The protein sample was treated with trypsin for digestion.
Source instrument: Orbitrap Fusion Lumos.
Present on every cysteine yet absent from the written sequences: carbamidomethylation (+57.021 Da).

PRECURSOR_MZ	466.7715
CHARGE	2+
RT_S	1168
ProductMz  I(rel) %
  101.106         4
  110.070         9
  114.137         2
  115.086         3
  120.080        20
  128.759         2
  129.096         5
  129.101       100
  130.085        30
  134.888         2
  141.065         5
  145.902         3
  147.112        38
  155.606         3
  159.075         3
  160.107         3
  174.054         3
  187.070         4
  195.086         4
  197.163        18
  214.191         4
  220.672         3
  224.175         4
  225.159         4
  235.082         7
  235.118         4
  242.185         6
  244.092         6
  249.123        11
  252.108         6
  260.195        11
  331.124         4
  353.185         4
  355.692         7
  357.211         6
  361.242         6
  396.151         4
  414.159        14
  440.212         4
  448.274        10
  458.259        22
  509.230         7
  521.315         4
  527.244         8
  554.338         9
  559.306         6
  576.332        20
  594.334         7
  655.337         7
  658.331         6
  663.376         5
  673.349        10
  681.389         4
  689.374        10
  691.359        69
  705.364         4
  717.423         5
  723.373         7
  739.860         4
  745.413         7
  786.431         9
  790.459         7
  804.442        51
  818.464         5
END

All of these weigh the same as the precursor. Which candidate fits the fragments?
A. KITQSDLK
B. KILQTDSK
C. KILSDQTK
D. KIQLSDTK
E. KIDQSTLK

The peptide is KIDQSTLK (E).

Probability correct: 0.99
Peak identities: 101.106 (a1), 129.101 (y1-18), 130.085 (y1-17), 147.112 (y1), 214.191 (a2), 224.175 (b2-18), 225.159 (b2-17), 242.185 (b2), 244.092 (DQ internal), 260.195 (y2), 331.124 (DQS internal), 357.211 (b3), 361.242 (y3), 448.274 (y4), 458.259 (precursor-17^2), 559.306 (y5-17), 576.332 (y5), 655.337 (b6-18), 673.349 (b6), 691.359 (y6), 786.431 (b7), 804.442 (y7)